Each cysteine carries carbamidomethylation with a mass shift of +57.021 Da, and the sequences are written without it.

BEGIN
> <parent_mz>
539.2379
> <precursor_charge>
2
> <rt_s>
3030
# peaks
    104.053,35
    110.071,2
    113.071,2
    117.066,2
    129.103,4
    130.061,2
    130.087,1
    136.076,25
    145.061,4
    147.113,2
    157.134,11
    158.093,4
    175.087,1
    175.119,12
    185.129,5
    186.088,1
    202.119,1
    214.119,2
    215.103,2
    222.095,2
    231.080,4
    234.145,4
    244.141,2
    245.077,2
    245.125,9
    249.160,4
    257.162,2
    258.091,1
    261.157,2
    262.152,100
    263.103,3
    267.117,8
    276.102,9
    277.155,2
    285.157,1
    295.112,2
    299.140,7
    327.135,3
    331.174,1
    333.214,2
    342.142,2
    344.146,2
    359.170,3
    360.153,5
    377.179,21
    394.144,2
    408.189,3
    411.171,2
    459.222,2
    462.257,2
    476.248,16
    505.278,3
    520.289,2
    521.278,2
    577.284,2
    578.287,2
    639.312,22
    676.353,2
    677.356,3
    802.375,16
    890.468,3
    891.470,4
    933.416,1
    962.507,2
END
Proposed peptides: {"SGMYYVN[Deamidated]SR": "firm"}
Modifications: deamidation on N7
Calculated mass: 1076.4597 Da
Error: +1.4 ppm
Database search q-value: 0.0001
Source protein: Small ribosomal subunit protein uS2 (rpsB, Q8RIH7)
Taxon: Fusobacterium nucleatum
Fragment ions: y1 = 175.119; y2 = 262.152; y3 = 377.179; y4 = 476.248; y5 = 639.312; y6 = 802.375; y7 = 933.416; b2 = 145.061; b3 = 276.102; y1-NH3 = 158.093; y2-H2O = 244.141; y2-NH3 = 245.125; y3-H2O = 359.170; y3-NH3 = 360.153; y4-NH3 = 459.222; b3-H2O = 258.091; a2 = 117.066; internal VN[Deamidated] = 215.103; internal MY-CO = 267.117; internal MY = 295.112; internal YY-CO = 299.140; internal YY = 327.135; imm(M) = 104.053; imm(Y) = 136.076

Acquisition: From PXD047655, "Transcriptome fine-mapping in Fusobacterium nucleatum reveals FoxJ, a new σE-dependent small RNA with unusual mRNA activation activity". The sample was taken from Fusobacterium nucleatum subsp. nucleatum ATCC 23726. Experimental condition: strain: ATCC 23726; material: cells; genome: NZ_CP028109.1. Protease for the digest: trypsin. MS2 spectra: HCD, acquired on Orbitrap Fusion.